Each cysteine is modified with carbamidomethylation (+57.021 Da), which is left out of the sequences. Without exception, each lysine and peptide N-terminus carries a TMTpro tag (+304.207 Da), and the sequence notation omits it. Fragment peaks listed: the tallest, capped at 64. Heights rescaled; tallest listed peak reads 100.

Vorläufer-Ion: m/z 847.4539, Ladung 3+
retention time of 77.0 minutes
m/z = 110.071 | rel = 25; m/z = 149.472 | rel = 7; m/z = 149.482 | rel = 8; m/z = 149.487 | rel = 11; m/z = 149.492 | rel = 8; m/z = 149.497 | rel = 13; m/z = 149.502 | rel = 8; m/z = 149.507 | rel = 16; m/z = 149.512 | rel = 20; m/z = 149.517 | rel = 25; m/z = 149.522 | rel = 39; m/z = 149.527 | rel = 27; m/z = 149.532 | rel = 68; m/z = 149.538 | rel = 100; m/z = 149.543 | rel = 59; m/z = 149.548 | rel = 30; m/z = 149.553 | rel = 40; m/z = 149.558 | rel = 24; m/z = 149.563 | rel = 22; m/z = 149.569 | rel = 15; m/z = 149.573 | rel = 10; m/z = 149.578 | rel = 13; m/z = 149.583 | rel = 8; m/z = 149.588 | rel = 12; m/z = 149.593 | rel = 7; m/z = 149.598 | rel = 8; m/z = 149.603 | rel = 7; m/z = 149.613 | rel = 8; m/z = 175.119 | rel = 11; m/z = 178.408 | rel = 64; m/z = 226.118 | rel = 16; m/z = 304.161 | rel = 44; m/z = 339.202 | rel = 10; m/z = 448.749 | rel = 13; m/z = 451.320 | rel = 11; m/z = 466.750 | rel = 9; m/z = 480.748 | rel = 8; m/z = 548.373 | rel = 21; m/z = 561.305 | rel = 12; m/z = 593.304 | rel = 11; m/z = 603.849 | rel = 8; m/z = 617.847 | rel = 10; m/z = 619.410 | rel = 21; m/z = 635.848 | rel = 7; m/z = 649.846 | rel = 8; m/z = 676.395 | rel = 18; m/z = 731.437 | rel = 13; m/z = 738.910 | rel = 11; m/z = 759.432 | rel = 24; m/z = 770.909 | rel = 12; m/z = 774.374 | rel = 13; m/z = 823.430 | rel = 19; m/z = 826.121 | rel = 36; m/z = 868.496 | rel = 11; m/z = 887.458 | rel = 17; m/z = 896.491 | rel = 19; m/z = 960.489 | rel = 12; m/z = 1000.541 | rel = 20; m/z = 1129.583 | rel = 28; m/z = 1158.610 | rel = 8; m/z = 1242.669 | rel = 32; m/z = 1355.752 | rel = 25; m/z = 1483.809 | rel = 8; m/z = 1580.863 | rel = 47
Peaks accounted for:
110.071 H immonium
175.119 y1
304.161 y2
339.202 internal PQL
480.748 b6²⁺
593.304 b8²⁺
649.846 b9²⁺
676.395 b4
759.432 b5-CH4SO
770.909 b11²⁺
774.374 y6
823.430 b5
826.121 prec-CH4SO³⁺
887.458 y7
896.491 b6-CH4SO
960.489 b6
1000.541 y8
1129.583 y9
1242.669 y10
1355.752 y11
1483.809 y12
1580.863 y13
Hits:
  SINGM[Oxidation]HPQLLELLNQLDER (prob. 99%)
Elemental formula: C103[13C]7H183N29[15N]2O35S
Calculated mass: 2539.3389 Da
Error: +0.4 ppm
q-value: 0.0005
Source protein: Hepatocyte growth factor-regulated tyrosine kinase substrate (HGS, O14964)
Residues: 445-463
Species: Homo sapiens
Order not shown by the fragments: S1-G4, N14-D17

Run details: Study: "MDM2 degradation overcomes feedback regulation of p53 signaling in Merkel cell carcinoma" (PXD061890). Source organism: Homo sapiens. The protein sample was treated with trypsin for digestion. The instrument was Orbitrap Fusion Lumos, and the fragmentation method was HCD.